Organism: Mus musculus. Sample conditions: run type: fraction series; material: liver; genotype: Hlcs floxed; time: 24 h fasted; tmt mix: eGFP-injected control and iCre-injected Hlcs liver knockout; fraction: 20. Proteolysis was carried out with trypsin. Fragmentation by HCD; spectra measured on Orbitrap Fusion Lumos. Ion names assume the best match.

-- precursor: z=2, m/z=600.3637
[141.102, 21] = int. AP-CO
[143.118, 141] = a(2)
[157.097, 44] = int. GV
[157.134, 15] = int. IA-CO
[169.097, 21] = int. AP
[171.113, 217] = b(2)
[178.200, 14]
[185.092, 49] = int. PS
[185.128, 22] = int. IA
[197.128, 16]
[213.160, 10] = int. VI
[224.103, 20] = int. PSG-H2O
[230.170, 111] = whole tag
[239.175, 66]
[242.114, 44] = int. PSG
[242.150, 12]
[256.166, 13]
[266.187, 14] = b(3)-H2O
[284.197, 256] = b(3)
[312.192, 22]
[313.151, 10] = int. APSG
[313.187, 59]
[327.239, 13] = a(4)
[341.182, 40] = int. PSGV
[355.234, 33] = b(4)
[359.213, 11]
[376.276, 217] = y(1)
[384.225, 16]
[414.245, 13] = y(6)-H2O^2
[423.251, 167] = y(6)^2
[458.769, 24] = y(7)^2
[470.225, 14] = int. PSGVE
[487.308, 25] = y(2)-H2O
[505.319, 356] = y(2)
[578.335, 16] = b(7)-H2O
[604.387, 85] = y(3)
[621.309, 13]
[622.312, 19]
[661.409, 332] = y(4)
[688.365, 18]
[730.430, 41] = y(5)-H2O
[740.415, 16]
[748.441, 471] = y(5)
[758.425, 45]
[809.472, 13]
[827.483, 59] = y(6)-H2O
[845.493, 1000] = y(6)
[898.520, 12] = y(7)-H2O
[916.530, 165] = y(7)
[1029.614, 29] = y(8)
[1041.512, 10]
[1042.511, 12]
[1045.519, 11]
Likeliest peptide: AVIAPSGVEK(tmt)
P(correct): 0.99
Mods: a TMT 6/10/11-plex tag on K10
Calculated monoisotopic mass: 1198.7124 Da
Error: +0.3 ppm
Intensity explained: 91%
Bonds covered: 8 of 9
Protein: NADH dehydrogenase [ubiquinone] 1 beta subcomplex subunit 11, mitochondrial (Ndufb11, O09111)
Organism: Mus musculus
Precursor neutral mass: 1198.713 Da
Residues whose order the peaks leave open: A1-V2